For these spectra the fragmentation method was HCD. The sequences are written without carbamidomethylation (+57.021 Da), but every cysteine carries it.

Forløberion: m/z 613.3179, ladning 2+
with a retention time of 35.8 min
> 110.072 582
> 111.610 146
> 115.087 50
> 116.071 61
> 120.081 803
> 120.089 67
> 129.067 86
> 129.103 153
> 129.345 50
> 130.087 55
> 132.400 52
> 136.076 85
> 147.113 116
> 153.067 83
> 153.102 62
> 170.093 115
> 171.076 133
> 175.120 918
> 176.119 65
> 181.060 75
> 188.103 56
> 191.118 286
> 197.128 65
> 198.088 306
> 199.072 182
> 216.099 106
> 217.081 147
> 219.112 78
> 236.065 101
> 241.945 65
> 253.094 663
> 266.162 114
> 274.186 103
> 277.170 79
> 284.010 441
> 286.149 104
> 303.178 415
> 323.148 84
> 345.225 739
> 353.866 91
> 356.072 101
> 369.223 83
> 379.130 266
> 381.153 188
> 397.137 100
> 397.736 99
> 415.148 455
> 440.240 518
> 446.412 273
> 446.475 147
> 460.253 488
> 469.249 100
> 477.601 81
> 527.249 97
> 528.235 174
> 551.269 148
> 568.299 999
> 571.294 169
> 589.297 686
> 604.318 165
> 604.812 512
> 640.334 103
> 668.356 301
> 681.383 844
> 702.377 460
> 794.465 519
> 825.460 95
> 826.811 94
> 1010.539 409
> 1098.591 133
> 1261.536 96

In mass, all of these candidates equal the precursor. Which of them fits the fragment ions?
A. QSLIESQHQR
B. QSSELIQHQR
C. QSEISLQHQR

The peptide is QSSELIQHQR (B).

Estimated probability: 0.99
Ion assignments:
| m/z | ion |
|---|---|
| 175.12 | y1 |
| 303.18 | y2 |
| 440.24 | y3 |
| 568.30 | y4 |
| 681.38 | y5 |
| 794.47 | y6 |
| 397.74 | y6++ |
| 1010.54 | y8 |
| 216.10 | b2 |
| 286.15 | y2-NH3 |
| 551.27 | y4-NH3 |
| 198.09 | b2-H2O |
| 199.07 | b2-NH3 |
| 415.15 | b4-NH3 |
| 527.25 | b5-H2O |
| 528.24 | b5-NH3 |
| 640.33 | b6-H2O |
| 188.10 | a2 |
| 604.32 | parent-H2O++ |
| 604.81 | parent-NH3++ |
| 217.08 | int SE |
| 110.07 | imm H |